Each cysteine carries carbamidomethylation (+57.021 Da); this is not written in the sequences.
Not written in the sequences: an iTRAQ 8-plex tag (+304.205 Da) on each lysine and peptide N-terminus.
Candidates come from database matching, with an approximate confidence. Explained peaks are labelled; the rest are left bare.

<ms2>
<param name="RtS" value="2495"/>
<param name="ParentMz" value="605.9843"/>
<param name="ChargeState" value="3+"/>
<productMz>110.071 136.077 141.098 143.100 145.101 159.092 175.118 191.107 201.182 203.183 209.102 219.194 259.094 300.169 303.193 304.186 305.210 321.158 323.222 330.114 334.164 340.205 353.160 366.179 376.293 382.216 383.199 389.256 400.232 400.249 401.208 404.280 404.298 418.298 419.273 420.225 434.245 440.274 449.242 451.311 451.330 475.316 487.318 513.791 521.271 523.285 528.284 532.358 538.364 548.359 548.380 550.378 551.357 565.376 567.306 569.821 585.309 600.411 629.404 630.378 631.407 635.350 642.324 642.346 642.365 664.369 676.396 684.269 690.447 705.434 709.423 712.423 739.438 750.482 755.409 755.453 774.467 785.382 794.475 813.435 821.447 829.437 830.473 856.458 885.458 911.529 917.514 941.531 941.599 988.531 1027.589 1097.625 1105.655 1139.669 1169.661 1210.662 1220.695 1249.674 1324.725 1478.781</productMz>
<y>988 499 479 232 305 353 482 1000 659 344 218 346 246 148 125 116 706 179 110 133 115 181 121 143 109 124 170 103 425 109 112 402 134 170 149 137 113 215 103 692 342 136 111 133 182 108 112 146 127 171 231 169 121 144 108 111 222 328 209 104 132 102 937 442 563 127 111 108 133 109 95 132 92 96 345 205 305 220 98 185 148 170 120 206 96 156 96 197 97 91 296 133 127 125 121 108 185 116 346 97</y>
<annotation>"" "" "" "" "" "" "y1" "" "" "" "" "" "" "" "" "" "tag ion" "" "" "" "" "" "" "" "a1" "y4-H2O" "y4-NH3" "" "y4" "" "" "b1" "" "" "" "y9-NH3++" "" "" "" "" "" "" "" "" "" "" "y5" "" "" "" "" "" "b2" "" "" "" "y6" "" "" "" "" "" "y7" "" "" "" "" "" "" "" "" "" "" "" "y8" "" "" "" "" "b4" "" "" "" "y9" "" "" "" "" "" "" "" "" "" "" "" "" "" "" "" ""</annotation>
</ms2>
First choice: VFFDM[Oxidation]TIGGQPAGR
How sure: 99%
Runners-up: none found
Chemical formula: C74[13C]7H126N21[15N]O23S | Calculated monoisotopic mass: 1814.9292 Da | Explained intensity: 21% | Residues the ladder does not order: F3-D4, P11-G13

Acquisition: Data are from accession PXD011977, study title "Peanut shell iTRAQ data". Source organism: Arachis hypogaea. Conditions of this sample: run type: fraction series; material: shell; extract: high-pH reversed-phase peptide fraction; itraq channels: mixed treatment conditions. Peptides were generated by digestion with trypsin. Instrument: TripleTOF 5600.